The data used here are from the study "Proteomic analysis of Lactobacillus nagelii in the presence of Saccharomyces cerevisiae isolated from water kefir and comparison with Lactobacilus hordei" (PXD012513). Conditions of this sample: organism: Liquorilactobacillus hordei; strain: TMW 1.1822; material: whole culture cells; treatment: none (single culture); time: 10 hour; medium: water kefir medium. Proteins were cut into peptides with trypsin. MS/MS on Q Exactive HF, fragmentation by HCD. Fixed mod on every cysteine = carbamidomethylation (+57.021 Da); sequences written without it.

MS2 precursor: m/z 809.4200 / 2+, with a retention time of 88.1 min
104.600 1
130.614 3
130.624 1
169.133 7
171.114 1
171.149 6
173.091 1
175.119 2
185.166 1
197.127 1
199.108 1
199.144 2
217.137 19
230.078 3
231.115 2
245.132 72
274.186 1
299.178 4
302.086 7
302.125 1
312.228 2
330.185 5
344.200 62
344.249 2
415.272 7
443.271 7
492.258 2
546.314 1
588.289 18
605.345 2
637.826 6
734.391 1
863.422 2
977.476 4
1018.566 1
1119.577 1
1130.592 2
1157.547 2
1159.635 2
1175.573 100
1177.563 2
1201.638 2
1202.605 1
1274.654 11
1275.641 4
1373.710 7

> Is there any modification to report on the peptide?
No, there is none to report.

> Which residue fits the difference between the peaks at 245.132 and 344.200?
The difference is 99.068, which corresponds to valine (V), residue mass 99.068.

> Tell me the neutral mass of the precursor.
By the relation M = (m/z − 1.00728) × 2, M is 1616.825 Da.

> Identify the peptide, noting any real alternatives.
IMVVPTNEELSMVR
Conf.: 0.99
Runners-up: none in contention

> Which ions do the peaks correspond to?
int(VP-CO) at 169.13, int(PT-CO) at 171.11, int(VV-CO) at 171.15, y1+ at 175.12, int(VP) at 197.13, int(PT) at 199.11, int(VV) at 199.14, a2+ at 217.14, int(MV) at 231.12, b2+ at 245.13, y2+ at 274.19, int(MVV) at 330.19, b3+ at 344.20, a4+ at 415.27, b4+ at 443.27, y4+ at 492.26, y10++ at 588.29, y5+ at 605.35, y11++ at 637.83, y6+ at 734.39, y7+ at 863.42, y8+ at 977.48, y10-H2O+ at 1157.55, y10+ at 1175.57, y11+ at 1274.65, y12+ at 1373.71

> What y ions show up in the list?
y1, y2, y4, y5, y6, y7, y8, y10, y11 and y12.

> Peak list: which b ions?
b2, b3 and b4.

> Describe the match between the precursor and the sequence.
The deviation from the calculated m/z of 809.4206 is -0.7 ppm.

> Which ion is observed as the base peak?
That's y10+ at m/z 1175.573, in other words the last 10 residues (PTNEELSMVR), charge 1+.